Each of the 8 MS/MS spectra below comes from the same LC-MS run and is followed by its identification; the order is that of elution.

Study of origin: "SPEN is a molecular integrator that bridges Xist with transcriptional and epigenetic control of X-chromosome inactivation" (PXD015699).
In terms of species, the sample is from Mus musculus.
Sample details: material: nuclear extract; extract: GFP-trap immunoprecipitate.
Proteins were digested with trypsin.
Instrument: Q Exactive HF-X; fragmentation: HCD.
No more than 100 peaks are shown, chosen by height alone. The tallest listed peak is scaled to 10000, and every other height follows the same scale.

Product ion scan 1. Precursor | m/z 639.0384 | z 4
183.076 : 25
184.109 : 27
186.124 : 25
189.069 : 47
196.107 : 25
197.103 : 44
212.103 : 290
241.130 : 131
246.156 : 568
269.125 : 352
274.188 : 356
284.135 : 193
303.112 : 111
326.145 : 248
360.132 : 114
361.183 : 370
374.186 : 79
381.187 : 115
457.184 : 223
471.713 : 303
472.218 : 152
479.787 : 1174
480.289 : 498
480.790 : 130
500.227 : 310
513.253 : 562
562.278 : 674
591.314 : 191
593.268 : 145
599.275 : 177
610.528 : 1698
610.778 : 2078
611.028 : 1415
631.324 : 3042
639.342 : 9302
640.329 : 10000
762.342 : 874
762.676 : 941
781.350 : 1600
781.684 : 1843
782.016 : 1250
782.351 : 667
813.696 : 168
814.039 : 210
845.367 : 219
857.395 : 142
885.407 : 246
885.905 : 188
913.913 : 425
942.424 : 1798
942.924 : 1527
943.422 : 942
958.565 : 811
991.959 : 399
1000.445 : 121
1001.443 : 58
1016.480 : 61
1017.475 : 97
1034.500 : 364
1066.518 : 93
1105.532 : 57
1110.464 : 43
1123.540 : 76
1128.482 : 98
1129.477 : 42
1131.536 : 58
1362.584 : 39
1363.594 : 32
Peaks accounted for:
| m/z | ion |
|---|---|
| 184.109 | a3+ |
| 212.103 | b3+ |
| 241.130 | a4+ |
| 269.125 | b4+ |
| 303.112 | int GGGM |
| 326.145 | b5+ |
| 457.184 | int PGGGGM |
| 471.713 | y10++ |
| 472.218 | y10++ isotope |
| 500.227 | y11++ |
| 513.253 | y5+ |
| 610.528 | y27++++ |
| 610.778 | y27++++ isotope |
| 611.028 | y27++++ 2nd isotope |
| 762.342 | y25+++ |
| 762.676 | y25+++ isotope |
| 781.350 | y26+++ |
| 781.684 | y26+++ isotope |
| 782.016 | y26+++ 2nd isotope |
| 782.351 | y26+++ 3rd isotope |
| 813.696 | y27+++ |
| 845.367 | y9+ |
| 885.407 | y18++ |
| 885.905 | y18++ isotope |
| 913.913 | y19++ |
| 942.424 | y10+ |
| 943.422 | y10+ isotope |
| 991.959 | y21++ |
| 1110.464 | y12-H2O+ |
| 1128.482 | y12+ |
| 1129.477 | y12+ isotope |
| 1362.584 | y14+ |
| 1363.594 | y14+ isotope |
Candidates, best first:
1) GGPGGGGMVGGGGHRPHEGPGGSMGSGHR | 90%
Calculated mass: 2552.1258 Da; Mass error: -0.5 ppm; Protein: Serine/threonine-protein phosphatase 1 regulatory subunit 10 (Ppp1r10, Q80W00)

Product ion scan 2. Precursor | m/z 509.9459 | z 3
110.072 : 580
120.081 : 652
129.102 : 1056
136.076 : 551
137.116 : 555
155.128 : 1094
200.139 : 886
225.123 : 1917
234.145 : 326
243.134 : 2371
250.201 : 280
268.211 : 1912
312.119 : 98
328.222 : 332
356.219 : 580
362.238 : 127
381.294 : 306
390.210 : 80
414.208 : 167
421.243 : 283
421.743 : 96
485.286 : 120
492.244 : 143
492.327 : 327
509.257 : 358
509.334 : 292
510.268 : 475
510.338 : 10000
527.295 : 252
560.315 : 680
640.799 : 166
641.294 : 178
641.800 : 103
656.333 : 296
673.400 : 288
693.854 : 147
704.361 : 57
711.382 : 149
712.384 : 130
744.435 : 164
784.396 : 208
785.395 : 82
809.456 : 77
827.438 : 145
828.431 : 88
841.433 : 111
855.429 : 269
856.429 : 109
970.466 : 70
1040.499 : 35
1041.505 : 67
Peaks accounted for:
| m/z | ion |
|---|---|
| 390.210 | y3+ |
| 414.208 | b3+ |
| 485.286 | y4-H2O+ |
| 527.295 | b4+ |
| 560.315 | y5+ |
| 656.333 | b5+ |
| 673.400 | y6+ |
| 744.435 | y7+ |
| 784.396 | b6+ |
| 785.395 | b6+ isotope |
| 827.438 | a7+ |
| 855.429 | b7+ |
| 856.429 | b7+ isotope |
Candidates, best first:
1) RQELEQALGIRNT | 90%
Calculated mass: 1526.8165 Da; Mass error: -0.4 ppm; Protein: SWI/SNF-related matrix-associated actin-dependent regulator of chromatin subfamily D member 1 (Smarcd1, Q61466)

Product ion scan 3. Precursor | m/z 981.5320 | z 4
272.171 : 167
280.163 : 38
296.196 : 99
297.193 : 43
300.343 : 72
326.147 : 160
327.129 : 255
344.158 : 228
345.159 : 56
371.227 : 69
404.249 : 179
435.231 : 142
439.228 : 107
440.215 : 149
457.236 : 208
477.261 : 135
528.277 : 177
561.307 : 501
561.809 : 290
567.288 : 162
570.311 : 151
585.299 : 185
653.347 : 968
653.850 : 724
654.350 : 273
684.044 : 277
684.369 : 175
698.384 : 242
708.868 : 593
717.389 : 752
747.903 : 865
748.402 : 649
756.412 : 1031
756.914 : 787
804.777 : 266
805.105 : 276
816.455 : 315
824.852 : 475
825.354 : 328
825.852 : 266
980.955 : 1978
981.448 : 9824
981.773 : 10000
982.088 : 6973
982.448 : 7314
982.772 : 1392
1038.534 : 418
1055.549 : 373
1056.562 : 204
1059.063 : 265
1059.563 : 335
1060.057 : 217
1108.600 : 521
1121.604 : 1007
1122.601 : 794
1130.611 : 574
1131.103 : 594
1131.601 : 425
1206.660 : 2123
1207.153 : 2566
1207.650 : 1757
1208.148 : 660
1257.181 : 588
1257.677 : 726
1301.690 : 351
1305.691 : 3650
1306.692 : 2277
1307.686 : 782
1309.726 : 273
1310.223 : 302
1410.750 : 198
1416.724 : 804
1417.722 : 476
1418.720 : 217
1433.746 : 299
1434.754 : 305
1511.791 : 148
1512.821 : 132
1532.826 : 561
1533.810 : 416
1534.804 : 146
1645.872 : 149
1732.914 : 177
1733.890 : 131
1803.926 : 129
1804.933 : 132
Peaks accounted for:
| m/z | ion |
|---|---|
| 296.196 | int PVV |
| 326.147 | b3-H2O+ |
| 327.129 | b3-NH3+ |
| 344.158 | b3+ |
| 345.159 | b3+ isotope |
| 371.227 | int ASIV |
| 404.249 | y4+ |
| 439.228 | b4-H2O+ |
| 440.215 | b4-NH3+ |
| 457.236 | b4+ |
| 477.261 | y9++ |
| 528.277 | b9++ |
| 561.307 | y11++ |
| 561.809 | y11++ isotope |
| 567.288 | b5-H2O+ |
| 585.299 | b5+ |
| 653.347 | y13++ |
| 653.850 | y13++ isotope |
| 654.350 | y13++ 2nd isotope |
| 708.868 | y14-NH3++ |
| 717.389 | y7+ |
| 747.903 | b13-NH3++ |
| 748.402 | b13-NH3++ isotope |
| 756.412 | b13++ |
| 756.914 | b13++ isotope |
| 804.777 | y24+++ |
| 805.105 | y24+++ isotope |
| 816.455 | y8+ |
| 1038.534 | b9-NH3+ |
| 1055.549 | b9+ |
| 1059.063 | y21++ |
| 1059.563 | y21++ isotope |
| 1060.057 | y21++ 2nd isotope |
| 1108.600 | y22++ |
| 1121.604 | y11+ |
| 1122.601 | y11+ isotope |
| 1130.611 | b21-H2O++ |
| 1131.103 | b21-H2O++ isotope |
| 1131.601 | b21-H2O++ 2nd isotope |
| 1206.660 | y24++ |
| 1207.153 | y24++ isotope |
| 1207.650 | y24++ 2nd isotope |
| 1208.148 | y24++ 3rd isotope |
| 1257.181 | y25++ |
| 1257.677 | y25++ isotope |
| 1305.691 | y13+ |
| 1306.692 | y13+ isotope |
| 1307.686 | y13+ 2nd isotope |
| 1309.726 | b24++ |
| 1310.223 | b24++ isotope |
| 1410.750 | b12+ |
| 1416.724 | y14-NH3+ |
| 1417.722 | y14-NH3+ isotope |
| 1418.720 | y14-NH3+ 2nd isotope |
| 1433.746 | y14+ |
| 1434.754 | y14+ isotope |
| 1511.791 | b13+ |
| 1532.826 | y15+ |
| 1645.872 | y16+ |
| 1732.914 | y17+ |
Candidates, best first:
1) QSQLQKENVVQKTPVVQNAASIVQPSPAHVGQQGLSK | 99%
Calculated mass: 3922.1025 Da; Mass error: -0.9 ppm; Protein: Transcriptional repressor p66-beta (Gatad2b, Q8VHR5)

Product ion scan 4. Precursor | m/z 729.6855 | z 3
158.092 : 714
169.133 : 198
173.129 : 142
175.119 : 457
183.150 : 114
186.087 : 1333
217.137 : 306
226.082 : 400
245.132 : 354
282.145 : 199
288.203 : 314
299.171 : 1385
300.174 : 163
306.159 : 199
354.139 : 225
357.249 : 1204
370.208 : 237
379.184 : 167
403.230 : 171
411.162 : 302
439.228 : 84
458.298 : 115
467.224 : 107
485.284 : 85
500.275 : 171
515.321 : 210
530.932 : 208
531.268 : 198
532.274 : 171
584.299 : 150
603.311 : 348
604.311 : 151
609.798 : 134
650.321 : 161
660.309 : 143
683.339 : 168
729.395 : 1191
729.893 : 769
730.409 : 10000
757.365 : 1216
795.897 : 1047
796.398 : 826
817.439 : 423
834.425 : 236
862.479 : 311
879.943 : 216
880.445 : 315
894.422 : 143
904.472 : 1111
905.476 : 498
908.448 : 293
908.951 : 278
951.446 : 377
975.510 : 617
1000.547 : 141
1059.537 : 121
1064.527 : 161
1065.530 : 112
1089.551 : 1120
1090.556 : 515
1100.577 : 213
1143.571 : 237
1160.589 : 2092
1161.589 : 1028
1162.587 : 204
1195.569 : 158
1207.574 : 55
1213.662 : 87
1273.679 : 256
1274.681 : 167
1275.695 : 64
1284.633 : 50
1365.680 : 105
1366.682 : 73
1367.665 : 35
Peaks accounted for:
| m/z | ion |
|---|---|
| 158.092 | y1-NH3+ |
| 175.119 | y1+ |
| 226.082 | b2-H2O+ |
| 306.159 | y2+ |
| 354.139 | b3-H2O+ |
| 379.184 | y6++ |
| 411.162 | b4-H2O+ |
| 467.224 | y8-H2O++ |
| 660.309 | y5+ |
| 683.339 | y12++ |
| 757.365 | y6+ |
| 795.897 | y14++ |
| 796.398 | y14++ isotope |
| 879.943 | y16++ |
| 880.445 | y16++ isotope |
| 894.422 | y7+ |
| 908.448 | y17++ |
| 908.951 | y17++ isotope |
| 951.446 | y8+ |
| 1064.527 | y9+ |
| 1065.530 | y9+ isotope |
| 1195.569 | y10+ |
| 1365.680 | y12+ |
| 1366.682 | y12+ isotope |
Candidates, best first:
1) ENQGPAPQGLMIGHPPQEMR | 99%
Calculated mass: 2186.0361 Da; Mass error: -0.6 ppm; Protein: pre-mRNA 3' end processing protein WDR33 (Wdr33, Q8K4P0)
Further peaks fit a co-eluting peptide: NAIANASTLAEVER/2 at m/z 729.88, with b2+ 186.087, b3+ 299.171, b4+ 370.208, y3+ 403.230, y4+ 532.274, y5+ 603.311, y7+ 817.439, y8+ 904.472, y9+ 975.510, y10+ 1089.551, y11+ 1160.589, y12+ 1273.679, b13+ 1284.633

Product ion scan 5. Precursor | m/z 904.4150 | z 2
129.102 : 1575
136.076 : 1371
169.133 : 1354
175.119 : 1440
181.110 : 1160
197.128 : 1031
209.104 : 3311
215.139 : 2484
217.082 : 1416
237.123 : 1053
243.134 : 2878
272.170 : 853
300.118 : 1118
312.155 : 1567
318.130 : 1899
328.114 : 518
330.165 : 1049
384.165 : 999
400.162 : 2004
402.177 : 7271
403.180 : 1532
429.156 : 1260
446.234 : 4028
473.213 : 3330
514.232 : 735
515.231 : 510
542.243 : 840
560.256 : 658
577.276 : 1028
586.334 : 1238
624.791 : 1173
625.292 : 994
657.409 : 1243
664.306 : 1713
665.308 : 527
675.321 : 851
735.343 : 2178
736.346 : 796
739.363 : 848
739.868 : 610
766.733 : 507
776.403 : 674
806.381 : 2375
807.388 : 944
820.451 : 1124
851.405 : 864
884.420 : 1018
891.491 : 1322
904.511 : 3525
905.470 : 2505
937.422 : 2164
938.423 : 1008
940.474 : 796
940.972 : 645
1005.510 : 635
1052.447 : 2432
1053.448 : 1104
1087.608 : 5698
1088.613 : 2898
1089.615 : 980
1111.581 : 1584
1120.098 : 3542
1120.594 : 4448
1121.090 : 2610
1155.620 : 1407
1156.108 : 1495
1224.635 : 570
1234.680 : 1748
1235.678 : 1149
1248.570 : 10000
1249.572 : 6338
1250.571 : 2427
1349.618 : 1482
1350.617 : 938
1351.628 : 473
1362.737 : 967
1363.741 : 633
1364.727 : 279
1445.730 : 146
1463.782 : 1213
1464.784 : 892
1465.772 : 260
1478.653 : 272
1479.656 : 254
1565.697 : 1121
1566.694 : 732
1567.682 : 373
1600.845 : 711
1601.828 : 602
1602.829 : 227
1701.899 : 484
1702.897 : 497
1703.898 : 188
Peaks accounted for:
| m/z | ion |
|---|---|
| 169.133 | int PV-CO |
| 175.119 | y1+ |
| 197.128 | int PV |
| 215.139 | a2+ |
| 217.082 | int ES |
| 243.134 | b2+ |
| 300.118 | int SET-H2O |
| 312.155 | b3-H2O+ |
| 318.130 | int SET |
| 330.165 | b3+ |
| 446.234 | y4+ |
| 514.232 | int PVDMA |
| 515.231 | int PVDMA isotope |
| 542.243 | b5-H2O+ |
| 560.256 | b5+ |
| 577.276 | y5+ |
| 624.791 | y12++ |
| 625.292 | y12++ isotope |
| 664.306 | y6+ |
| 665.308 | y6+ isotope |
| 735.343 | y7+ |
| 736.346 | y7+ isotope |
| 806.381 | y8+ |
| 807.388 | y8+ isotope |
| 937.422 | y9+ |
| 938.423 | y9+ isotope |
| 1052.447 | y10+ |
| 1053.448 | y10+ isotope |
| 1248.570 | y12+ |
| 1249.572 | y12+ isotope |
| 1250.571 | y12+ 2nd isotope |
| 1349.618 | y13+ |
| 1350.617 | y13+ isotope |
| 1351.628 | y13+ 2nd isotope |
| 1478.653 | y14+ |
| 1479.656 | y14+ isotope |
| 1565.697 | y15+ |
| 1566.694 | y15+ isotope |
Candidates, best first:
1) IESETPVDMAASMPSSR | 99%
Calculated mass: 1806.8128 Da; Mass error: +1.5 ppm; Protein: AF4/FMR2 family member 4 (Aff4, Q9ESC8)
Further peaks fit a co-eluting peptide: TYHAPAQQLTHTQFPVASSISLASR/3 at m/z 904.47, with b3+ 402.177, b4+ 473.213, y8+ 820.451, y9+ 891.491, y11+ 1087.608, y12+ 1234.680, y13+ 1362.737, y14+ 1463.782, y15+ 1600.845, y16+ 1701.899

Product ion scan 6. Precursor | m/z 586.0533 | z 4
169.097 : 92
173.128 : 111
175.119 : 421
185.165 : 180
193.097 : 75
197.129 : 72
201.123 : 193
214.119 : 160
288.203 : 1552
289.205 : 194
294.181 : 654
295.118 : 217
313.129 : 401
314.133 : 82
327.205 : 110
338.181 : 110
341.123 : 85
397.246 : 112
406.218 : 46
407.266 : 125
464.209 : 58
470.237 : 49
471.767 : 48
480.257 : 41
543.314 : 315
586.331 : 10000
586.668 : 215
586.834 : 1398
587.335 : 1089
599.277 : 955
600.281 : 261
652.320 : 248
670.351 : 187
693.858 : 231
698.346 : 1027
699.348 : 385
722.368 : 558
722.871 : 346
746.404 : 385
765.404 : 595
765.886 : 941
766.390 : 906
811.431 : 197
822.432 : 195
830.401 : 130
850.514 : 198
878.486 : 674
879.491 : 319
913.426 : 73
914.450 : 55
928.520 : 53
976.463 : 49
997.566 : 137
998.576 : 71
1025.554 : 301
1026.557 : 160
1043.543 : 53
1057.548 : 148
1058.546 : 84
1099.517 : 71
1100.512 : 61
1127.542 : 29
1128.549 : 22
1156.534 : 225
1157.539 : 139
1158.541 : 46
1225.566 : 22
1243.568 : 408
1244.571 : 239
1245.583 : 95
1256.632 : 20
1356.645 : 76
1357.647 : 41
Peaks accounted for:
| m/z | ion |
|---|---|
| 173.128 | int LS-CO |
| 175.119 | y1+ |
| 201.123 | int LS |
| 288.203 | y2+ |
| 289.205 | y2+ isotope |
| 314.133 | int SPE |
| 406.218 | b7++ |
| 470.237 | b4+ |
| 543.314 | y9++ |
| 599.277 | b5+ |
| 600.281 | b5+ isotope |
| 670.351 | a6+ |
| 693.858 | y12++ |
| 698.346 | b6+ |
| 699.348 | b6+ isotope |
| 722.368 | y13++ |
| 722.871 | y13++ isotope |
| 765.886 | y14++ |
| 766.390 | y14++ isotope |
| 811.431 | b7+ |
| 822.432 | y15++ |
Candidates, best first:
1) ERSPEVLSGGEDGAVRLWDLR | 90%
Calculated mass: 2340.1822 Da; Mass error: +0.8 ppm; Protein: THO complex subunit 6 homolog (Thoc6, Q5U4D9)

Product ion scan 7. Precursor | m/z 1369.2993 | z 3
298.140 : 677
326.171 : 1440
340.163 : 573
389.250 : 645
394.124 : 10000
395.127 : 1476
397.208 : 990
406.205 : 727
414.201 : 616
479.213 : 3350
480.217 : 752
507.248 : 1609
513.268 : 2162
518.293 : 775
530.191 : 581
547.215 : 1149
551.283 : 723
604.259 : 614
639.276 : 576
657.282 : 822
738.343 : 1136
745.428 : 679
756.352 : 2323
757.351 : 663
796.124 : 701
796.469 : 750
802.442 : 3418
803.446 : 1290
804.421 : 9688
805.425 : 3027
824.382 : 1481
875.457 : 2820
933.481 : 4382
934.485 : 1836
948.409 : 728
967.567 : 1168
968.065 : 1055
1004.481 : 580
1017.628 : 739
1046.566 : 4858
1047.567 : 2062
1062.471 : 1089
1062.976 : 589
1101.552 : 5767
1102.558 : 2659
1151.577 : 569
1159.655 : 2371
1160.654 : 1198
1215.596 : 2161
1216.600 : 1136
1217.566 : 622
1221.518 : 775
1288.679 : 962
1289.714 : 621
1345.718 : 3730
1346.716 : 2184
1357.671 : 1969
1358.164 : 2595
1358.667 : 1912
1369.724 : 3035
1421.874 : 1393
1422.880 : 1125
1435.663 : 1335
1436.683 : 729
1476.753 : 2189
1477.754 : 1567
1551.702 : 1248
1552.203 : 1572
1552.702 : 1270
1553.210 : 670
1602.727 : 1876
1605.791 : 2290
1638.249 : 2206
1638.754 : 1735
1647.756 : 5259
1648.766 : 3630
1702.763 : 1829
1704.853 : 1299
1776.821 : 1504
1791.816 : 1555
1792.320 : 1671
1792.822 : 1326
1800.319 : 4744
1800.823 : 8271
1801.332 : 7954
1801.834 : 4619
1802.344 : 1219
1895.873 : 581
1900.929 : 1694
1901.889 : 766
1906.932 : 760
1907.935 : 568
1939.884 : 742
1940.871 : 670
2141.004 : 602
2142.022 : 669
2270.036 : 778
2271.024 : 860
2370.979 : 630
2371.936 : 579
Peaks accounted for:
| m/z | ion |
|---|---|
| 326.171 | int DIP |
| 389.250 | y3+ |
| 394.124 | b3+ |
| 395.127 | b3+ isotope |
| 397.208 | int PVEA |
| 414.201 | int GNIE |
| 518.293 | y4+ |
| 604.259 | b5+ |
| 745.428 | y6+ |
| 802.442 | y7+ |
| 803.446 | y7+ isotope |
| 933.481 | y8+ |
| 934.485 | y8+ isotope |
| 1046.566 | y9+ |
| 1047.567 | y9+ isotope |
| 1159.655 | y10+ |
| 1160.654 | y10+ isotope |
| 1288.679 | y11+ |
| 1345.718 | y12+ |
| 1346.716 | y12+ isotope |
| 1357.671 | y24++ |
| 1358.164 | y24++ isotope |
| 1358.667 | y24++ 2nd isotope |
| 1476.753 | y13+ |
| 1477.754 | y13+ isotope |
| 1551.702 | y28++ |
| 1552.203 | y28++ isotope |
| 1552.702 | y28++ 2nd isotope |
| 1553.210 | y28++ 3rd isotope |
| 1605.791 | y14+ |
| 1704.853 | y15+ |
| 1791.816 | y33-NH3++ |
| 1792.320 | y33-NH3++ isotope |
| 1792.822 | y33-NH3++ 2nd isotope |
| 1800.319 | y33++ |
| 1800.823 | y33++ isotope |
| 1801.332 | y33++ 2nd isotope |
| 1801.834 | y33++ 3rd isotope |
| 1906.932 | y17+ |
| 1907.935 | y17+ isotope |
| 2141.004 | y19+ |
| 2142.022 | y19+ isotope |
| 2270.036 | y20+ |
| 2271.024 | y20+ isotope |
Candidates, best first:
1) YDDIPVEATGNNCPPHIESFSDVEMGEIIMGNIELTR | 99%
Calculated mass: 4104.8755 Da; Mass error: +0.1 ppm

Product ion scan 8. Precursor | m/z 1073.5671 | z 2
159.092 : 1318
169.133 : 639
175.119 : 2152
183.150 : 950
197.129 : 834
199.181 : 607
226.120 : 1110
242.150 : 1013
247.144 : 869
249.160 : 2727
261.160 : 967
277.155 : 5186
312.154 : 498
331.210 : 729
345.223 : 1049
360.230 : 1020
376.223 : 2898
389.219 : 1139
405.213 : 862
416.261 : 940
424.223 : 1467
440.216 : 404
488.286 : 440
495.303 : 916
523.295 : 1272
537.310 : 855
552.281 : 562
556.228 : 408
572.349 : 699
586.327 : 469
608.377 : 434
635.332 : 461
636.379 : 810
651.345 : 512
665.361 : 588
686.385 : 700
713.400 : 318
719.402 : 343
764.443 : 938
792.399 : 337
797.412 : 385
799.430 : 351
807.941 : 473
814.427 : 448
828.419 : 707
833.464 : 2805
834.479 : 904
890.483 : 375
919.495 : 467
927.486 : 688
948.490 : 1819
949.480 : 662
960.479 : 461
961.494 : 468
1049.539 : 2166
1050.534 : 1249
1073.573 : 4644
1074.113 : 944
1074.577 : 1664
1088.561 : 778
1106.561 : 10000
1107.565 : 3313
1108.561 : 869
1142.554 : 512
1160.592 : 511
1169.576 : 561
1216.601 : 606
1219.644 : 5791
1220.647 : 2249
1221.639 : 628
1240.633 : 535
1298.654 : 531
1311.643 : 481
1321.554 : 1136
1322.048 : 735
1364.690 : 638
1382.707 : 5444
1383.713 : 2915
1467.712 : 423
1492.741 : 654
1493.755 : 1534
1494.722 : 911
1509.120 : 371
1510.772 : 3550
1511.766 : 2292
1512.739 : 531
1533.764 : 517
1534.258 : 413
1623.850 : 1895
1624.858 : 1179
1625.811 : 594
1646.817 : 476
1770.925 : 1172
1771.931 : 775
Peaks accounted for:
| m/z | ion |
|---|---|
| 175.119 | y1+ |
| 242.150 | int LQ |
| 247.144 | int VF |
| 249.160 | a2+ |
| 261.160 | int FL |
| 277.155 | b2+ |
| 345.223 | y3+ |
| 360.230 | int LVF |
| 376.223 | b3+ |
| 389.219 | int FLQ |
| 405.213 | int LQY |
| 416.261 | y4+ |
| 488.286 | int VFLQ |
| 523.295 | b4+ |
| 552.281 | int FLQY |
| 572.349 | y6+ |
| 608.377 | a5+ |
| 636.379 | b5+ |
| 686.385 | y7+ |
| 764.443 | b6+ |
| 833.464 | y8+ |
| 927.486 | b7+ |
| 948.490 | y9+ |
| 1049.539 | y10+ |
| 1050.534 | y10+ isotope |
| 1073.573 | precursor++ |
| 1088.561 | y11-H2O+ |
| 1106.561 | y11+ |
| 1107.565 | y11+ isotope |
| 1108.561 | y11+ 2nd isotope |
| 1219.644 | y12+ |
| 1220.647 | y12+ isotope |
| 1364.690 | y13-H2O+ |
| 1382.707 | y13+ |
| 1383.713 | y13+ isotope |
| 1492.741 | y14-H2O+ |
| 1493.755 | y14-NH3+ |
| 1510.772 | y14+ |
| 1511.766 | y14+ isotope |
| 1623.850 | y15+ |
| 1624.858 | y15+ isotope |
| 1770.925 | y16+ |
| 1771.931 | y16+ isotope |
Candidates, best first:
1) YLVFLQYLGTDFNGVAAVR | 99%
Calculated mass: 2145.1259 Da; Mass error: -2.9 ppm; Protein: tRNA pseudouridine synthase-like 1 (Pusl1, A2ADA5)